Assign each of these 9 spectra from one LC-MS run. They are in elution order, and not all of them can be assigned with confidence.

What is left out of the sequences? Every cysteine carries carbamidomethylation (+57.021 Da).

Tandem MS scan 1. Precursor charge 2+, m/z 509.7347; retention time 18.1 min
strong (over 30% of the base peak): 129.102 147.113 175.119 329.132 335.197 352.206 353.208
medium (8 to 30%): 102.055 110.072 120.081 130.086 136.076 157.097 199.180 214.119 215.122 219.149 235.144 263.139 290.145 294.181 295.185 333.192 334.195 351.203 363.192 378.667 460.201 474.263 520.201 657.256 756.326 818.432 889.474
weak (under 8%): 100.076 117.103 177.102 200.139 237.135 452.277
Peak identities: nothing assigned
Best match: no peptide assigned
Observed mass: 1017.455 Da

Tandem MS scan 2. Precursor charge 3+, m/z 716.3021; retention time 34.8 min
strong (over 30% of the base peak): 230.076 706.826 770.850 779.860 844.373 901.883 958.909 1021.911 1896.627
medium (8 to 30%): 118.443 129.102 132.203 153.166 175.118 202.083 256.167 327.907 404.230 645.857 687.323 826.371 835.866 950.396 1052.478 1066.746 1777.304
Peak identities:
y1	175.118
y13++	779.860
y14++	844.373
y15++	901.883
y16++	958.909
b2	230.076
y12-NH3++	706.826
y13-H2O++	770.850
y14-NH3++	835.866
y16-NH3++	950.396
a2	202.083
Best match: NDNDEEGGNENVWNNNRR at M+1 (strong, 90%)
PTMs: none
Calculated mass: 2144.8856 Da
Observed mass: 2145.884 Da (M+1 peak)
Residues the ladder does not order: N1-D2, E6-R17

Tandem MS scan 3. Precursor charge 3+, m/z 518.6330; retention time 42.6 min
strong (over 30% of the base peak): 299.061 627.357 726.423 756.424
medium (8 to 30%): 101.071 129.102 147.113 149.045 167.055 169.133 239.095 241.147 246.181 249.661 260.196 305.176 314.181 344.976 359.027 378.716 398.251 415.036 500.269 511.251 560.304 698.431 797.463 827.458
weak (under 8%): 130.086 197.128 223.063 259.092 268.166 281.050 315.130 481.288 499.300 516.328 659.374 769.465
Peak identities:
y1	147.113
y2	246.181
y5	560.304
y6	659.374
y7	756.424
y7++	378.716
y8	827.458
b3	398.251
b4	499.300
b5	627.357
b5++	314.181
b6	726.423
b7	797.463
y1-H2O	129.102
y1-NH3	130.086
b4-H2O	481.288
b4-H2O++	241.147
b5-H2O++	305.176
a6	698.431
a7	769.465
int(PV-CO)	169.133
int(PV)	197.128
int(VAP)	268.166
int(AQD)	315.130
int(PVAQD)	511.251
imm(Q)	101.071
Best match: RLQTQVAPVAQDVK at M+1 (very strong, 99%)
PTMs: none
Calculated mass: 1551.8733 Da
Observed mass: 1552.877 Da (M+1 peak)
Residues the ladder does not order: R1-Q3, A10-D12

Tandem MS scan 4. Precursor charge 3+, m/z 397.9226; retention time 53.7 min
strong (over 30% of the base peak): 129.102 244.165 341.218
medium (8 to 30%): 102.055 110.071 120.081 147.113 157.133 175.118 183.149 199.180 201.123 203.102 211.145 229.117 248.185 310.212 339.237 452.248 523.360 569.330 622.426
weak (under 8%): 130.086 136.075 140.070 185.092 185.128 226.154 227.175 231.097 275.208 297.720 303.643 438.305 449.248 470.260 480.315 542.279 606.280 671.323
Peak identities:
y1	147.113
y2	244.165
y3	341.218
y4	470.260
y5	569.330
b2	185.128
b5	523.360
b6	622.426
y1-H2O	129.102
y1-NH3	130.086
y2-H2O	226.154
y4-H2O	452.248
a2	157.133
int(PL-CO)	183.149
int(VE-CO)	201.123
int(PL)	211.145
int(VE)	229.117
int(PLV)	310.212
int(LKP)	339.237
int(KPLV)	438.305
imm(E)	102.055
Best match: ALKPLVVEPPK at M+1 (very strong, 99%)
PTMs: none
Calculated mass: 1189.7434 Da
Observed mass: 1190.746 Da (M+1 peak)
Residues the ladder does not order: A1-L2, K3-L5

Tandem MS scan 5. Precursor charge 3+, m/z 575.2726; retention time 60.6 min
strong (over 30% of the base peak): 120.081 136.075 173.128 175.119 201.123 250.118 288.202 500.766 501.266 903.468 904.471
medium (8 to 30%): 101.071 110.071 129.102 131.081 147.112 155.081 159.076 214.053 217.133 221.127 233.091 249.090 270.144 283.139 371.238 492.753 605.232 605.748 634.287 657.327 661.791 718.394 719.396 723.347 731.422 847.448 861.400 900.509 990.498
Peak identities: nothing assigned
Best match: no peptide assigned
Observed mass: 1722.796 Da

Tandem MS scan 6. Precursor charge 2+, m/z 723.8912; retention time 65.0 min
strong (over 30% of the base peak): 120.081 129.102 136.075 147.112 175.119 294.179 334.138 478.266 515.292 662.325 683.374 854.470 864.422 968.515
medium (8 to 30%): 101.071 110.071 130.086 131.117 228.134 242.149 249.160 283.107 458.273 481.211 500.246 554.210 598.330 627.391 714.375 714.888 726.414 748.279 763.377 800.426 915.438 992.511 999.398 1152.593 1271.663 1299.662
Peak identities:
y1	147.112
y2	294.179
y4	478.266
b4	500.246
b6	726.414
b7	854.470
b8	968.515
b10	1152.593
b11	1299.662
y1-H2O	129.102
y1-NH3	130.086
a11	1271.663
p-H2O++	714.375
imm(Q)	101.071
imm(F)	120.081
Best match: LRDDLLQNPSFK at M+1 (very strong, 99%)
PTMs: none
Calculated mass: 1444.7674 Da
Observed mass: 1445.768 Da (M+1 peak)
Residues the ladder does not order: L1-D4, P9-S10

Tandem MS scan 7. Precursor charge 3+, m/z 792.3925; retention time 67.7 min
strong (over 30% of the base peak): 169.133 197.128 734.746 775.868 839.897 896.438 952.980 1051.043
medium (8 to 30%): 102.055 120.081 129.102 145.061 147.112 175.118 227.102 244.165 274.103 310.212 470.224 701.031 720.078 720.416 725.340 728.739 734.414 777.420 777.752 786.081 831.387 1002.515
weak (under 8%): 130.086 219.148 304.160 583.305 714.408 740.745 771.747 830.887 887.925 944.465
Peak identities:
y1	175.118
y2	304.160
y13++	725.340
y14++	775.868
y15++	839.897
y16++	896.438
y17++	952.980
y18++	1002.515
y19++	1051.043
y19+++	701.031
b2	145.061
b3	274.103
b5	470.224
b6	583.305
y15-H2O++	830.887
y15-NH3++	831.387
y16-NH3++	887.925
y17-NH3++	944.465
int(PV-CO)	169.133
int(PV)	197.128
int(EP)	227.102
int(PVI)	310.212
imm(E)	102.055
Best match: SGEPVILQTNIYANGNGGREER at M+1 (strong, 90%)
PTMs: none
Calculated mass: 2373.1673 Da
Observed mass: 2374.156 Da (M+1 peak)
Residues the ladder does not order: S1-G2, N10-E20

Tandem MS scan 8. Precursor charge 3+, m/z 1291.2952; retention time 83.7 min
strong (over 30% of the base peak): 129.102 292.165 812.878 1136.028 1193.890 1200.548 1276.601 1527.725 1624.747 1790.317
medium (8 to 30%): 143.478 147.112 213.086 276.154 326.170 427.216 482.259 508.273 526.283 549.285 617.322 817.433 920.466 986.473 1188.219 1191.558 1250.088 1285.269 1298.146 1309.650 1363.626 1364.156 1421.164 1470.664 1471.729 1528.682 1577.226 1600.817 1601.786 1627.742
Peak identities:
y1	147.112
y2	276.154
y5	549.285
y9	920.466
y13	1276.601
y15	1527.725
y16	1624.747
y16++	812.878
y19++	986.473
y22++	1136.028
y23++	1200.548
y24++	1250.088
y26++	1363.626
y27++	1421.164
y30++	1577.226
b2	292.165
b5	617.322
b7	817.433
b14	1600.817
b23++	1298.146
y1-H2O	129.102
y23-H2O++	1191.558
p-NH3+++	1285.269
int(PD)	213.086
int(PDI)	326.170
int(PDIT)	427.216
int(PDITV)	526.283
Best match: YKPDITVNVDNLVEPSDSFLPNHPSGDQGSVSSVEK at M+1 (strong, 90%)
PTMs: none
Calculated mass: 3869.8596 Da
Observed mass: 3870.864 Da (M+1 peak)
Residues the ladder does not order: Y1-K2, P3-I5, N8-V9, N11-L12, P15-D17, S18-L20, N22-H23, P24-D27, Q28-V31, S32-V34

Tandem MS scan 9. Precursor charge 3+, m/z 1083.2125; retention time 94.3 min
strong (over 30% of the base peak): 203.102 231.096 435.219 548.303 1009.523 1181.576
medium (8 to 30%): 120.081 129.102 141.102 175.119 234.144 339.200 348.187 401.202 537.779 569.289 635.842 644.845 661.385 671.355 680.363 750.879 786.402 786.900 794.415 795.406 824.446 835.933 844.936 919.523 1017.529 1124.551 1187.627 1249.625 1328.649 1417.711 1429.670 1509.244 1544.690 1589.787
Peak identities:
y2	234.144
y3	348.187
y4	435.219
y5	548.303
y6	661.385
y7	824.446
y9	1009.523
y10	1124.551
y11	1181.576
y12	1328.649
y13	1429.670
y14	1544.690
b2	231.096
b6	569.289
b14	1417.711
b16	1589.787
b16++	795.406
y1-H2O	129.102
b15-H2O++	750.879
b16-H2O++	786.402
a2	203.102
int(PAGI)	339.200
int(EGIT)	401.202
imm(F)	120.081
b16-H2O++ iso1	786.900
Best match: TEPAGILEGHLEGITALDTFGDGQYLISNSK at M+1 (very strong, 99%)
PTMs: none
Calculated mass: 3245.6092 Da
Observed mass: 3246.616 Da (M+1 peak)
Residues the ladder does not order: T1-E2, P3-I6, L7-I14, T15-A16, G23-Q24, S30-K31

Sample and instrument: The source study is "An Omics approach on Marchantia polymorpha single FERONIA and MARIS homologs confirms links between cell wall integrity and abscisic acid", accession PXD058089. This one is from Marchantia polymorpha. Sample details: run type: fraction series; material: thallus with rhizoids; pooled conditions: Tak-1, Tak-2, Mpfer-1, Mpmri-1; extract: strong cation exchange fractionation; fraction: SCX fraction 8. For digestion, trypsin was used. Peptides were fragmented with HCD and the spectra were recorded on Q Exactive Plus.